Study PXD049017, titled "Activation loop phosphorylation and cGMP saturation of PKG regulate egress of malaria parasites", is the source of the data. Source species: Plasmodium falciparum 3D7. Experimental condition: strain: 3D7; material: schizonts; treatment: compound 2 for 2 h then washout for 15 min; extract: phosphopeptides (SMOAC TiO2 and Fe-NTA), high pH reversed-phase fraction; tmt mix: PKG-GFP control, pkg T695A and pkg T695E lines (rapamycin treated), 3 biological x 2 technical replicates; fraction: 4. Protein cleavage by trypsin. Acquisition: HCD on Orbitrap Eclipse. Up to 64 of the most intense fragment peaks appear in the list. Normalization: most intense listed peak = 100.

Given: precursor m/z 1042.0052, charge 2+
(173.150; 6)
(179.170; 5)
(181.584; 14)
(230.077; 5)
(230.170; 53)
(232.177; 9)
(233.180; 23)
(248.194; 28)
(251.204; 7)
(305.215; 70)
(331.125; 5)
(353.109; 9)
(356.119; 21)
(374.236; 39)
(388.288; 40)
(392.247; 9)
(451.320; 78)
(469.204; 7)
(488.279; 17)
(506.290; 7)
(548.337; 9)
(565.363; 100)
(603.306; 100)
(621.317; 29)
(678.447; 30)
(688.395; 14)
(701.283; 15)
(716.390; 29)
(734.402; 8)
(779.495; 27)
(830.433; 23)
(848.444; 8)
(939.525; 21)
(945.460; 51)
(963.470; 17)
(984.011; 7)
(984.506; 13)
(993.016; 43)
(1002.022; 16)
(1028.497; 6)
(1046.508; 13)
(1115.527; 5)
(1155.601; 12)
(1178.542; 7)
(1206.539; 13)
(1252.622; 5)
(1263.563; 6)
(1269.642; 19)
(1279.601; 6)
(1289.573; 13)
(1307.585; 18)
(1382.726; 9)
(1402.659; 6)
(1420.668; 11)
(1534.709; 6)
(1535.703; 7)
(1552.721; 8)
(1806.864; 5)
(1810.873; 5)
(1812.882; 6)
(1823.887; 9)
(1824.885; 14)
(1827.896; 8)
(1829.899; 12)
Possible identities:
#1 [TMTpro]-S[Phospho]NDINDTC[Carbamidomethyl]TINK[TMTpro] - 99%
Formula: C70[13C]14H142N19[15N]4O33PS | Theoretical neutral mass: 2081.9950 Da | Precursor error: +0.4 ppm | Bonds covered: 8 of 11 | Taxon: Plasmodium falciparum | Measured neutral mass: 2081.996 Da | Order not shown by the fragments: S1-D3, D6-T7
Peaks accounted for: 451.320 (y(1)), 565.363 (y(2)), 678.447 (y(3)), 779.495 (y(4)), 939.525 (y(5)), 1155.601 (y(7)), 1269.642 (y(8)), 1382.726 (y(9)), 701.283 (b(3)), 548.337 (y(2)-NH3), 1252.622 (y(8)-NH3), 488.279 (b(2)-H3PO4), 603.306 (b(3)-H3PO4), 716.390 (b(4)-H3PO4), 830.433 (b(5)-H3PO4), 945.460 (b(6)-H3PO4), 1046.508 (b(7)-H3PO4), 1206.539 (b(8)-H3PO4), 1307.585 (b(9)-H3PO4), 1420.668 (b(10)-H3PO4), 1534.709 (b(11)-H3PO4), 993.016 (parent-H3PO4²⁺), 230.077 (internal-ND), 331.125 (internal-NDT), 305.215 (intact tag), 1535.703 (b(11)-H3PO4 iso1)